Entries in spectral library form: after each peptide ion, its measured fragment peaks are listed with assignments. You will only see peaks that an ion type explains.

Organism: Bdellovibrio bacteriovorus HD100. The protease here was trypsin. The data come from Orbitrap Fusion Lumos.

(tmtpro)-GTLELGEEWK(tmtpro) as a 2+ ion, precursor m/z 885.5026
m/z:451.319 i:91 ann:y1
m/z:463.284 i:37 ann:b2
m/z:576.368 i:23 ann:b3
m/z:637.398 i:25 ann:y2
m/z:705.410 i:100 ann:b4
m/z:766.442 i:56 ann:y3
m/z:818.497 i:70 ann:b5
m/z:875.516 i:27 ann:b6
m/z:895.491 i:23 ann:y4
m/z:952.507 i:56 ann:y5
m/z:1004.558 i:42 ann:b7
m/z:1065.593 i:32 ann:y6
m/z:1133.603 i:58 ann:b8
m/z:1319.681 i:34 ann:b9
Reliability: 0.99